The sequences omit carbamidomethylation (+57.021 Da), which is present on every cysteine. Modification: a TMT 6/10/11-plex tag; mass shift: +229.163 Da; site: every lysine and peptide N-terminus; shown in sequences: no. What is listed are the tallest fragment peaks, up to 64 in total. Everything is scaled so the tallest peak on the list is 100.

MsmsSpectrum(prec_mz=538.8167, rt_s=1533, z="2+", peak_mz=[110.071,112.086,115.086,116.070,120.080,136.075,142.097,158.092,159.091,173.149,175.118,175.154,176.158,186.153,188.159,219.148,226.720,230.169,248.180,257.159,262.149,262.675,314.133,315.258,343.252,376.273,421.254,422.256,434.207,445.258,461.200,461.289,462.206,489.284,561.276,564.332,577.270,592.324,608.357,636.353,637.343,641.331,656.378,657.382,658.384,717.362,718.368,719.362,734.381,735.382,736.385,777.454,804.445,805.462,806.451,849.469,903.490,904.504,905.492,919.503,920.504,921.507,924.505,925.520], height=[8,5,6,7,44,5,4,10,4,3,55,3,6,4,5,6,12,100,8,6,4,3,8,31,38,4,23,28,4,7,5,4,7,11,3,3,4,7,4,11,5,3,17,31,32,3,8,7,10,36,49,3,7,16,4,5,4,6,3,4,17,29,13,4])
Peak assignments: 175.118 is y1; 421.254 is y3; 734.381 is y6; 343.252 is b1; 656.378 is b4; 158.092 is y1-NH3; 257.159 is y2-NH3; 315.258 is a1; 314.133 is internal PTD; 461.200 is internal PTDF; 112.086 is imm. R-NH3; 120.080 is imm. F; 230.169 is tag ion
Best match: IPTDFVR
Confidence: near certain
Modified residues: only the fixed ones
Monoisotopic mass: 1075.6229 Da
Intensity explained: 42%

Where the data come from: Sample origin: Arabidopsis thaliana. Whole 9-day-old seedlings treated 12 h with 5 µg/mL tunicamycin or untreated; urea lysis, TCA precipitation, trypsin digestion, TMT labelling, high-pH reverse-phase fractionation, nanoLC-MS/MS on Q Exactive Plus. The protease here was trypsin. Ions fragmented via HCD.